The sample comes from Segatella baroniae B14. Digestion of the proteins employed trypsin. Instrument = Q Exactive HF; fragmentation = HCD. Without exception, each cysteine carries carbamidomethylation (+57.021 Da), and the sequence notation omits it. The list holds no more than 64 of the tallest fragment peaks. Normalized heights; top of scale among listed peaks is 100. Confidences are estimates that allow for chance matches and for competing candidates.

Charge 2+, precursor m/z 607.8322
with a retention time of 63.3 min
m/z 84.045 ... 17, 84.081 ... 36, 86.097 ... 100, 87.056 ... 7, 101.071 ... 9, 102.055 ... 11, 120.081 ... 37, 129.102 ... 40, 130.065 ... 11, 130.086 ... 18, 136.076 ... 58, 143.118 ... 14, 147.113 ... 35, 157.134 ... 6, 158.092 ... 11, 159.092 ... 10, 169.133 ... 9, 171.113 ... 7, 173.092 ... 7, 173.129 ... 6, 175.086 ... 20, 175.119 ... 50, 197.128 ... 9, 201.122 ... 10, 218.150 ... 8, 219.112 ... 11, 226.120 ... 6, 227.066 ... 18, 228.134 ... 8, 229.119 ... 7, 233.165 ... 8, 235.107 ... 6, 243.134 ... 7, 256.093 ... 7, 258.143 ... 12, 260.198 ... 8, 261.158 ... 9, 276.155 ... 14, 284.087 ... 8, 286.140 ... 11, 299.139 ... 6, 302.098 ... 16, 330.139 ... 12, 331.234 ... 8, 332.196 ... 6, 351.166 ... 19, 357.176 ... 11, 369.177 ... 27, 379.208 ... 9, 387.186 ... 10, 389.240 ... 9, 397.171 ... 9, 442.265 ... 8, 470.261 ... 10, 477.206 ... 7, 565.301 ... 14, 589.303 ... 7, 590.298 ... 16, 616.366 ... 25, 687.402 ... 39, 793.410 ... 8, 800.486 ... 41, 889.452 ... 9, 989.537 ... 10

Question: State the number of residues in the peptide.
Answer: Peptide length = 12 residues.

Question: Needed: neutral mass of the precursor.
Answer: A neutral mass of 1213.650 Da follows from (m/z − 1.00728) × 2.

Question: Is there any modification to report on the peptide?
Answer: Nope.

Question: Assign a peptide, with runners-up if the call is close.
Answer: EDGILAGVEIAK (0.99)

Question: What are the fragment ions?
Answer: y1 at 147.113 | y2 at 218.150 | y3 at 331.234 | y6 at 616.366 | y7 at 687.402 | y8 at 800.486 | b3 at 302.098 | y1-H2O at 129.102 | y1-NH3 at 130.086 | y2-NH3 at 201.122 | y4-H2O at 442.265 | b2-H2O at 227.066 | b3-H2O at 284.087 | b4-H2O at 397.171 | a1 at 102.055 | internal AGV at 228.134 | internal DGI at 286.140 | internal AGVE at 357.176 | imm. E-H2O at 84.045 | imm. K-NH3 at 84.081 | imm. L/I at 86.097

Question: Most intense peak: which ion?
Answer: m/z 86.097 represents imm. L/I, namely the immonium ion of leucine or isoleucine.

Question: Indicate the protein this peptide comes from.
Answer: Probable nicotinate-nucleotide pyrophosphorylase [carboxylating] (nadC, D8DWK6), residues 45 to 56.

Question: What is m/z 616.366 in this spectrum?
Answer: The ion at m/z 616.366 is y6, corresponding to the last 6 residues (GVEIAK), charge 1+.

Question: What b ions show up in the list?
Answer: b3.